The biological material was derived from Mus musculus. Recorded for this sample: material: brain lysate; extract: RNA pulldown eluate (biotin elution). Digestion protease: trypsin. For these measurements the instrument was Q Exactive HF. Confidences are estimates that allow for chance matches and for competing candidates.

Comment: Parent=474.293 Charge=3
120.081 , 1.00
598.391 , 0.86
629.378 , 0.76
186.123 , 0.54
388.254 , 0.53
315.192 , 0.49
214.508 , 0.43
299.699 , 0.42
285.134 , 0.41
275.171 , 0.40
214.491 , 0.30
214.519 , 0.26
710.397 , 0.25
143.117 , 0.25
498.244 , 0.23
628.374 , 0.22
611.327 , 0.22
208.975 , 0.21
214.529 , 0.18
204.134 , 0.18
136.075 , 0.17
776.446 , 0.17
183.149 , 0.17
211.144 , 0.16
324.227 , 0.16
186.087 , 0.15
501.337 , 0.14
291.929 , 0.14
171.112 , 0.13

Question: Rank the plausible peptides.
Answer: NVFHLVLPLLAGK
Estimated confidence: very strong

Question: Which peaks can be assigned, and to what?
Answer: Imm-F at 120.08, y6 at 598.39, a2 at 186.12, y4 at 388.25, y6++ at 299.70, int(FH) at 285.13, y3 at 275.17, b6 at 710.40, b4 at 498.24, b5 at 611.33, y2 at 204.13, int(LP-CO) at 183.15, int(LP) at 211.14, int(LPL) at 324.23, y5 at 501.34

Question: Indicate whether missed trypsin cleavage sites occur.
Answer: None.

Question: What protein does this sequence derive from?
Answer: Nuclear exosome regulator NRDE2 (Nrde2, Q80XC6), residues 724 to 736.

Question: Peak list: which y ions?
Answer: y2, y3, y4, y5 and y6.

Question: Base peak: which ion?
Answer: The peak at m/z 120.081 is the ion Imm-F, which here means the immonium ion of phenylalanine.